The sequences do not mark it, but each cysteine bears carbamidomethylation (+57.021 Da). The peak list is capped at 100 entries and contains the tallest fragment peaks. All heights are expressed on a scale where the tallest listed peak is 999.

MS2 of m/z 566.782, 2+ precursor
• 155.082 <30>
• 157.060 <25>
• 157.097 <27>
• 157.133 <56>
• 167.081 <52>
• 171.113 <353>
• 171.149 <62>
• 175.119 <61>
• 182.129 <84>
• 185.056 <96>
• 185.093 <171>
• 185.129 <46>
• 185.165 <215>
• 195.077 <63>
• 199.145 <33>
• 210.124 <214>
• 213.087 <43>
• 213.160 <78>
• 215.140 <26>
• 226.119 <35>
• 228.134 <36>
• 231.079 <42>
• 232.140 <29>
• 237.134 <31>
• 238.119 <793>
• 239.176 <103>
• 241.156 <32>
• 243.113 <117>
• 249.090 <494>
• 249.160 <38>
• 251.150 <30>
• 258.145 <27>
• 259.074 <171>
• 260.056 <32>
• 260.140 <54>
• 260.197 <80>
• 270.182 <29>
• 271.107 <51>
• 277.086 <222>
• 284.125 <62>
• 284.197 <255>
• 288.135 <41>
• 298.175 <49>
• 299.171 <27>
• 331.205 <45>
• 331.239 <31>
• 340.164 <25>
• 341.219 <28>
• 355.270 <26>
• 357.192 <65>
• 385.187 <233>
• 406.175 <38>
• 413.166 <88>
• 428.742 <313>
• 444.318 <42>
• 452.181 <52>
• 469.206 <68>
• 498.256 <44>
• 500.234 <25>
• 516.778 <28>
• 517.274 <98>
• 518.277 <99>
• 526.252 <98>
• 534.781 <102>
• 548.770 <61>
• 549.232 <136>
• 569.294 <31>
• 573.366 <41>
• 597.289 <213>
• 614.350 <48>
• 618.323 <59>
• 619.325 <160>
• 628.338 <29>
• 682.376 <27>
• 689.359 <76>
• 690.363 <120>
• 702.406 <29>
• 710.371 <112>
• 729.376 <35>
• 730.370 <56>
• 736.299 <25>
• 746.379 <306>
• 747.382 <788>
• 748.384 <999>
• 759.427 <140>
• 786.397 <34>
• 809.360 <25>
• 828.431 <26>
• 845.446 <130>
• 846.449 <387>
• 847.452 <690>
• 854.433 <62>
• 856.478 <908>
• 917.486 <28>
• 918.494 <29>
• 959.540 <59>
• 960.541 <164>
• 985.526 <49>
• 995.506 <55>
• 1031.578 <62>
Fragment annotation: 260.197 -> y2, 331.239 -> y3, 444.318 -> y4, 573.366 -> y5, 702.406 -> y6, 759.427 -> y7, 856.478 -> y8, 428.742 -> y8^2, 985.526 -> y9, 277.086 -> b2, 213.087 -> b2-CH4SO, 259.074 -> b2-H2O, 249.090 -> a2, 534.781 -> precursor-CH4SO^2, 284.125 -> internal EPG, 413.166 -> internal EPGE, 526.252 -> internal PGEEI, 597.289 -> internal PGEEIA
Leading candidate: M[+15.9949]EPGEEIAIK, secure
Modified residues: oxidation on M1
Molecular formula: C48H81N11O18S
Share of listed intensity explained: 25%
Species: Aquifex aeolicus
Stretches of unproven order: I9-K10

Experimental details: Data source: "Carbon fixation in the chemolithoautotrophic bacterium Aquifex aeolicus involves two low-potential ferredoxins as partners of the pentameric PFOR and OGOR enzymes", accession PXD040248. The sample derives from Aquifex aeolicus. Sample details: strain: VF5; material: cells; medium: SME mineral medium with thiosulfate under H2/CO2; time: late exponential phase; extract: total protein extract (5% SDS), S-Trap digestion. Proteins were cut into peptides with trypsin. The spectra come from Q Exactive, and fragmentation was by HCD.